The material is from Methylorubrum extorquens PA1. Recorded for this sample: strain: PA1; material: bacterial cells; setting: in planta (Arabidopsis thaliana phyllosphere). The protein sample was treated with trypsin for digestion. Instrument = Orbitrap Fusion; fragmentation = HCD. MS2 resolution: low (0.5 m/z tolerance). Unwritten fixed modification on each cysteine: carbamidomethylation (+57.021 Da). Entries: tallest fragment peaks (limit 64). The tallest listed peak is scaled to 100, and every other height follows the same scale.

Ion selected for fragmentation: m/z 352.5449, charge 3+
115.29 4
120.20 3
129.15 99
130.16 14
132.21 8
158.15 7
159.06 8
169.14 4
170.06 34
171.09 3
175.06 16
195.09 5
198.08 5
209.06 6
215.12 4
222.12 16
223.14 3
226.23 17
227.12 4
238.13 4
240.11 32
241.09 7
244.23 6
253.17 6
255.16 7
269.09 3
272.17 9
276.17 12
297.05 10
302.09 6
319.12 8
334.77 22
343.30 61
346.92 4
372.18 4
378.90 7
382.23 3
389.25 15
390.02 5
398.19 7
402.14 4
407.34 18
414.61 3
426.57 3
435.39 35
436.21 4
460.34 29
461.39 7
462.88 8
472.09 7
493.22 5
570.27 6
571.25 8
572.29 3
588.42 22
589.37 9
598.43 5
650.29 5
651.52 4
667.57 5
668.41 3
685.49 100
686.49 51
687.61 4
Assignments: 158.15 = y1-NH3, 175.06 = y1, 215.12 = a2, 222.12 = y4-NH3^2 or y4-H2O^2, 272.17 = y7^3, 276.17 = y2, 343.30 = a3 or y6^2, 389.25 = y3, 407.34 = y7^2, 460.34 = y4, 461.39 = y4 M+1, 588.42 = y5, 589.37 = y5 M+1, 685.49 = y6, 686.49 = y6 M+1
Sequence: IEKPQALTR (99%)
Chemical formula: C46H82N14O14
Theoretical neutral mass: 1054.6135 Da
Share of listed intensity explained: 44%
Bonds covered: 7 of 8
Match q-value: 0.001